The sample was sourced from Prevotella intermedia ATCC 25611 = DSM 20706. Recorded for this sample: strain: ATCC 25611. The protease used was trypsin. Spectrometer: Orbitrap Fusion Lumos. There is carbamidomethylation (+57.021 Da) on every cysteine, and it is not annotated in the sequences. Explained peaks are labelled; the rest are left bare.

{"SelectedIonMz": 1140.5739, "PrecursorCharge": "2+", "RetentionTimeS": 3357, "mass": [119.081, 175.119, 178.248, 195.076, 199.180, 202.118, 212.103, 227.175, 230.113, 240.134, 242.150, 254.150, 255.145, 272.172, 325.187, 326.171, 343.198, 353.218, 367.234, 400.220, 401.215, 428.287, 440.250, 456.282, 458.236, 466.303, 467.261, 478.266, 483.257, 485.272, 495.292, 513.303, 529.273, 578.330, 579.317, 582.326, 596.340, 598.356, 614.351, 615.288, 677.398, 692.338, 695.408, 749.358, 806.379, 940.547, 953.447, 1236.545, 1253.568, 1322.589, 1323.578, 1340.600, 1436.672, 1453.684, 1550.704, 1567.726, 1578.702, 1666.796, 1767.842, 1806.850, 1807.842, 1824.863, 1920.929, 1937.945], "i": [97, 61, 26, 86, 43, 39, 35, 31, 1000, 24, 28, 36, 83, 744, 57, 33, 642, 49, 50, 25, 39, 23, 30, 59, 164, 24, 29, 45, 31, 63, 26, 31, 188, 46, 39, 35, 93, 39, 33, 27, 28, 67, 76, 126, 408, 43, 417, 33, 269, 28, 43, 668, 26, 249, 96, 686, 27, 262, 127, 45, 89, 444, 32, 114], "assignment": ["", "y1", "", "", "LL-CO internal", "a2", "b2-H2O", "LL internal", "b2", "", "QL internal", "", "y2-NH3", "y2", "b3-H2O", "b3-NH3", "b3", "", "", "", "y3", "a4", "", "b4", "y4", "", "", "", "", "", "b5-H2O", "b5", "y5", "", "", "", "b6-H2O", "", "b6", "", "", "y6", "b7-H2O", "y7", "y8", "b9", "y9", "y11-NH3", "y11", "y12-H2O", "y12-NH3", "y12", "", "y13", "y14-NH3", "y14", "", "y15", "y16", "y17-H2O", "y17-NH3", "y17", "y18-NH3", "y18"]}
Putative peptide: TQLLGTVNLSNWFGGYAGEPR
Certainty: 0.99
Mods: none
Elemental formula: C103H154N28O31
Theoretical neutral mass: 2279.1335 Da
Error: -0.1 ppm
Specificity: one end was not made by the enzyme
Residues the ladder does not order: T1-Q2, N11-W12